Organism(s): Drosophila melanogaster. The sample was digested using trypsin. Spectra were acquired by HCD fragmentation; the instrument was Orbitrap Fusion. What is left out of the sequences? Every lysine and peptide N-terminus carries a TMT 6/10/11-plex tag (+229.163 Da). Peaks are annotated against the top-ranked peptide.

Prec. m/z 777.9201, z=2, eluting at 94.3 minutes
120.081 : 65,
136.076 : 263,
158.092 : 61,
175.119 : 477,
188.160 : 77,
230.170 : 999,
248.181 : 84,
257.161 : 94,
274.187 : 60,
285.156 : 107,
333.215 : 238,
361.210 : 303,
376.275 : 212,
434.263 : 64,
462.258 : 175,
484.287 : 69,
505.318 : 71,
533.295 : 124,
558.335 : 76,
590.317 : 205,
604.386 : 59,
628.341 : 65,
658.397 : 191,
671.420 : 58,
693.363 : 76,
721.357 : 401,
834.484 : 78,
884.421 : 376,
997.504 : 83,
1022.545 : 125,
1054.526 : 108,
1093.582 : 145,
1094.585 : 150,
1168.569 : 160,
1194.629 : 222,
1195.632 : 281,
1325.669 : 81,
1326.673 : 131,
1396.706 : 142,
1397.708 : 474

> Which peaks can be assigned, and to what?
m/z 175.119: y1 +R
m/z 274.187: y2 +V
m/z 558.335: y5 +GNL
m/z 671.420: y6 +L
m/z 834.484: y7 +Y
m/z 1022.545: y9 +GM
m/z 1093.582: y10 +A
m/z 1194.629: y11 +T
m/z 361.210: b1 +M
m/z 462.258: b2 +T
m/z 533.295: b3 +A
m/z 590.317: b4 +G
m/z 721.357: b5 +M
m/z 884.421: b6 +Y
m/z 997.504: b7 +L
m/z 1054.526: b8 +G
m/z 1168.569: b9 +N
m/z 158.092: y1-NH3
m/z 257.161: y2-NH3
m/z 484.287: y4-NH3
m/z 333.215: a1
m/z 434.263: a2
m/z 693.363: a5
m/z 285.156: int. LGN
m/z 136.076: imm(Y)
m/z 230.170: cleaved tag
m/z 1094.585: y10 M+1
m/z 1195.632: y11 M+1

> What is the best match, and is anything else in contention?
MTAGMYLGNLVR (prob. 0.99)

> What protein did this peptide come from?
Phosphotransferase (Hex-C, Q9GTU5), residues 282 to 293.

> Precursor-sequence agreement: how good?
The expected m/z is 777.9203, making the error -0.3 ppm.